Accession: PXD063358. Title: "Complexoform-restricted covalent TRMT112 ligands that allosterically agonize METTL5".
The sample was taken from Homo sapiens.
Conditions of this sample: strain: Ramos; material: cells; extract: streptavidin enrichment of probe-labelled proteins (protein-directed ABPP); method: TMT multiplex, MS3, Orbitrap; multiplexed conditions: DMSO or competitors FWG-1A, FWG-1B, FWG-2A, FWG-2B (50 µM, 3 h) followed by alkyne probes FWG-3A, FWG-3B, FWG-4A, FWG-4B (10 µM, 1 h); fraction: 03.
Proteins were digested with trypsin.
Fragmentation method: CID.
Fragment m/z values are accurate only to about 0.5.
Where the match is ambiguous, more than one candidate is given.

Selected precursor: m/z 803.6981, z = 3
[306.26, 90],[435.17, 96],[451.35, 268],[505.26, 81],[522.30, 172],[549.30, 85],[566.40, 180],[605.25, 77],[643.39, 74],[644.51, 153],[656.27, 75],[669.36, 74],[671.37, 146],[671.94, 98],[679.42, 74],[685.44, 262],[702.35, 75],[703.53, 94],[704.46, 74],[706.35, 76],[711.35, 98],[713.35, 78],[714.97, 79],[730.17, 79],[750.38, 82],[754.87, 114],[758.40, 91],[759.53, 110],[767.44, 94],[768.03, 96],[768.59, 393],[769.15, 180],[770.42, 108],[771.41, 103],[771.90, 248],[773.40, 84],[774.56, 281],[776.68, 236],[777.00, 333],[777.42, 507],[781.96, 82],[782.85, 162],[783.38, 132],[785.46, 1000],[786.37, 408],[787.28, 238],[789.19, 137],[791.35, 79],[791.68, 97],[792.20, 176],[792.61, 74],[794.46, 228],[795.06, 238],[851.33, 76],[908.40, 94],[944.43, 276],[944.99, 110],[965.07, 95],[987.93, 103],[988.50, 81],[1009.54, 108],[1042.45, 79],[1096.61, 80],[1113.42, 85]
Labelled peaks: 306.26 (y2 +MR); 435.17 (y3 +E); 522.30 (y4 +S); 750.38 (y6 +DI); 1113.42 (y9 +EFS); 774.56 (y13++); 1009.54 (b6); 1096.61 (b7 +S); 713.35 (b10++ +AEE); 944.43 (b14++); 987.93 (b15++ +S); 505.26 (y4-NH3 or b6++)
Top hit: (+304.21)-EGEQNFSAEEFSDISEMR (90%)
Error: -1.6 ppm
Explained intensity: 15%
From protein: Nck-associated protein 1-like (NCKAP1L, P55160)
Species: Homo sapiens
Stretches of unproven order: E1-N5, A8-E9, F11-S12, D13-I14, M17-R18